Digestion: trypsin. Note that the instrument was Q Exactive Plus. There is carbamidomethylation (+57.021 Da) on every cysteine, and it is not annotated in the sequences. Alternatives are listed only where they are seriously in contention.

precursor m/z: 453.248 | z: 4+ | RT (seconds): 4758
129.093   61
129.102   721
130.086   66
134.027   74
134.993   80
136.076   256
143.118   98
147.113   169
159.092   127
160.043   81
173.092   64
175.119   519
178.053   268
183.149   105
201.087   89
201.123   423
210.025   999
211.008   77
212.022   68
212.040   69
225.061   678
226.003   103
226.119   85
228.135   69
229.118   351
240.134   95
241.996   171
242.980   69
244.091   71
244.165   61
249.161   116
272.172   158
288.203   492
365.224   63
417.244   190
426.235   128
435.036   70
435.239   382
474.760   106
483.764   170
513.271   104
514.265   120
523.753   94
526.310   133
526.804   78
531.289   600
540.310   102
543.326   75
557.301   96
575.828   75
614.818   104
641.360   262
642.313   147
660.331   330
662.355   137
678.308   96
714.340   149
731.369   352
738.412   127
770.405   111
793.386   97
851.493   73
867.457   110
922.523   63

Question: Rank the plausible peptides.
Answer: VEKPKADTPIAENEIR, 99%

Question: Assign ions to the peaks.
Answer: y1+ 175.12 | y2+ 288.20 | y3+ 417.24 | y4+ 531.29 | y5+ 660.33 | y6+ 731.37 | y11++ 614.82 | b2+ 229.12 | b8++ 435.24 | b9++ 483.76 | b10++ 540.31 | b11++ 575.83 | y4-NH3+ 514.27 | y6-NH3+ 714.34 | b8-H2O++ 426.24 | b9-H2O++ 474.76 | a2+ 201.12 | int. AE-CO 173.09 | int. AE 201.09 | int. EN 244.09 | int. PKADT 513.27

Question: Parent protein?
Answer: T20H2.2 protein (T20H2.2, Q9LNU5), residues 230 to 245 (shared; other genes: 4).